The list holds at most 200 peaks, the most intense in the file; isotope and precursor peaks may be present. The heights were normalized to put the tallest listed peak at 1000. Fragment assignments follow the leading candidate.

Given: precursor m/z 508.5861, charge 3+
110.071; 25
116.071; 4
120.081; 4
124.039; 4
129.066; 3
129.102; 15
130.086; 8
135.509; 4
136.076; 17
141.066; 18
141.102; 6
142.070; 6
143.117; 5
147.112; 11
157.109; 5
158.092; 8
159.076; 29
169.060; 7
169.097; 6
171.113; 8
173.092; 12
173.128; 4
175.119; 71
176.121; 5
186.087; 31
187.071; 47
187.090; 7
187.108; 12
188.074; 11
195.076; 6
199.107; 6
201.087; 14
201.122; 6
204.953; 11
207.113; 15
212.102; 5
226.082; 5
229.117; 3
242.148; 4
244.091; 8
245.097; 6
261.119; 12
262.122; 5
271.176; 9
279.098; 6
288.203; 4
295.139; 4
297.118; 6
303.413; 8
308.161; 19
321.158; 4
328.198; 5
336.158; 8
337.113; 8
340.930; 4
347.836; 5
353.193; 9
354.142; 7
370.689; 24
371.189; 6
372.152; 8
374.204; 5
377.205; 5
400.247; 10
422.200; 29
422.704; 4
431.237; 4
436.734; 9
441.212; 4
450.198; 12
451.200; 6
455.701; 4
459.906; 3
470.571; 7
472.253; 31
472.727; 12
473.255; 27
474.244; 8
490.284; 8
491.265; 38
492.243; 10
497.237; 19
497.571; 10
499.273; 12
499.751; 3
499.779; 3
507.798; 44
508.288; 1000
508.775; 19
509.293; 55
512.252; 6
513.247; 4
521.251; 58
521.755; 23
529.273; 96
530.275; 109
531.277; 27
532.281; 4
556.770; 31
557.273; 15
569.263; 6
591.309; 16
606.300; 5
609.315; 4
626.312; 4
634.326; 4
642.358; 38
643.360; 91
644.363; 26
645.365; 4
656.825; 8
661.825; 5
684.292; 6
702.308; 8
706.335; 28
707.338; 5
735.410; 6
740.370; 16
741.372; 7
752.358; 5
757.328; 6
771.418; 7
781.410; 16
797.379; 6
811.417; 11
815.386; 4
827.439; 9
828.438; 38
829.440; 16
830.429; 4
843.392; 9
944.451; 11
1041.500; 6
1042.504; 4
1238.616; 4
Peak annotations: 110.071 imm(H), 157.109 y1-H2O, 158.092 y1-NH3, 175.119 y1, 176.121 y1 M+1, 195.076 b2-NH3, 212.102 b2, 295.139 b3-H2O, 354.142 THD internal, 422.200 y7^2, 422.704 y7^2 M+1, 470.571 y13^3, 472.727 y8^2, 492.243 y4, 512.252 y9-H2O^2, 521.251 y9^2, 521.755 y9^2 M+1, 556.770 y10^2, 557.273 y10^2 M+1, 591.309 y5, 606.300 y11^2, 656.825 y12^2, 706.335 y6, 707.338 y6 M+1, 843.392 y7, 944.451 y8, 1041.500 y9, 1042.504 y9 M+1
Call: NPTVAPTHDVTTDR
Probability correct: 99%
Modified residues: none
Calculated mass: 1522.7376 Da
Precursor mass error: -0.7 ppm
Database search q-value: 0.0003
Precursor neutral mass: 1522.736 Da

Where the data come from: Digestion was done with trypsin. Fragmentation: HCD; instrument: Orbitrap Fusion.